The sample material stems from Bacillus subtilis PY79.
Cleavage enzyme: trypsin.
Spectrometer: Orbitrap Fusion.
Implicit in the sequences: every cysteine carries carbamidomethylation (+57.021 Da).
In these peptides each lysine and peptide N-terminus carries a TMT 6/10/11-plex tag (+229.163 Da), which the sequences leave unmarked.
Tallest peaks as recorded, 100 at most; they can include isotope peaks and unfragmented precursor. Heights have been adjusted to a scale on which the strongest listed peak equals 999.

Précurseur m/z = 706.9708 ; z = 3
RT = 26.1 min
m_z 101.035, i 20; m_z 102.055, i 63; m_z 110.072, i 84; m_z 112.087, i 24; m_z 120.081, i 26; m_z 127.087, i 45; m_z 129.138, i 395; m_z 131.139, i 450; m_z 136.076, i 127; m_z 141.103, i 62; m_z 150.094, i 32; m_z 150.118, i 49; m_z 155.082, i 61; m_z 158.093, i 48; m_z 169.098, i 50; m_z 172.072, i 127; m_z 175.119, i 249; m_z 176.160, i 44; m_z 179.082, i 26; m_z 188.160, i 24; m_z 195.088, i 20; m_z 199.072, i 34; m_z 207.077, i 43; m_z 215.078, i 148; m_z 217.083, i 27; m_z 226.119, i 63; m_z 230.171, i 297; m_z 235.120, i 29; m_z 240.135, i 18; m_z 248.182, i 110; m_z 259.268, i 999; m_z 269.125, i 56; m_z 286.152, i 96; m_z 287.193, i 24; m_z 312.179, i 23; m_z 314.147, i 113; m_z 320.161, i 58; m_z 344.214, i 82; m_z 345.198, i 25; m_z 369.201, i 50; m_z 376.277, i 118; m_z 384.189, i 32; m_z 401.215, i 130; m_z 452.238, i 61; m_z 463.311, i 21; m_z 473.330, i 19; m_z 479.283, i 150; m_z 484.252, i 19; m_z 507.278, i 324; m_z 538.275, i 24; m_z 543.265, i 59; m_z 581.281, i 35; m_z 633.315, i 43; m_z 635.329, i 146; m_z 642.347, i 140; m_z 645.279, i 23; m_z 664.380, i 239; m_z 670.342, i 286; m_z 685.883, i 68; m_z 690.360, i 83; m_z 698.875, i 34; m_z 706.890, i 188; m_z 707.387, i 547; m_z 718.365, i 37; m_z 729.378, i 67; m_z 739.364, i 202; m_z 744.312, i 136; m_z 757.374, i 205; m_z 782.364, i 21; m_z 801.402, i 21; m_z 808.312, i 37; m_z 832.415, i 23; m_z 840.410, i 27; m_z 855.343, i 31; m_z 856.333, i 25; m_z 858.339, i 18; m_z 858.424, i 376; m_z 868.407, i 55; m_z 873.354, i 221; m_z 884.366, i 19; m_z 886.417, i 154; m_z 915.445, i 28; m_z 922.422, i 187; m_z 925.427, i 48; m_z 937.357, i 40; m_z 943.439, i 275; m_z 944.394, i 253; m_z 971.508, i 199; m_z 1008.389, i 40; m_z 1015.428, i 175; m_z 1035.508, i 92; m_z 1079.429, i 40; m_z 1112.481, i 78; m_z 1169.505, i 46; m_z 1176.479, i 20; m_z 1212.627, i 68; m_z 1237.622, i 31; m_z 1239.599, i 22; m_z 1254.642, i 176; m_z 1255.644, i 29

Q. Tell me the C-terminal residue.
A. Arginine, written R.

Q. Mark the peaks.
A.
y1+ +R: 175.119
y2+ +H: 312.179
y3+ +G: 369.201
y5+ +EM(+15.99): 645.279
y6+ +M(+31.99): 808.312
y7+ +E: 937.357
y8+ +A: 1008.389
y9+ +A: 1079.429
y10+ +P: 1176.479
b1+ +G: 287.193
b2+ +G: 344.214
b3+ +Y: 507.278
b4+ +Y: 670.342
b5+ +S: 757.374
b6+ +E: 886.417
b7+ +G: 943.439
y1-NH3+: 158.093
y4-CH4SO+: 452.238
y5-CH4SO+: 581.281
y6-CH4SO+: 744.312
y7-CH4SO+: 873.354
y8-CH4SO+: 944.394
y9-CH4SO+: 1015.428
y10-CH4SO+: 1112.481
y11-CH4SO+: 1169.505
b5-H2O+: 739.364
b6-H2O+: 868.407
b7-H2O+: 925.427
a3+: 479.283
a4+: 642.347
a5+: 729.378
a6+: 858.424
a7+: 915.445
int. GPA: 226.119
int. PAA: 240.135
imm(E): 102.055
imm(H): 110.072
imm(R-NH3): 112.087
imm(Y): 136.076
intact tag: 230.171
reporter ion: 129.138
reporter ion: 131.139

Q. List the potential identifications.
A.
1) GGYYSEGPAAEM(+31.99)EM(+15.99)GHR [very likely]

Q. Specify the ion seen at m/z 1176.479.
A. m/z 1176.479, ion y10+, the last 10 residues (PAAEMEMGHR), charge 1+.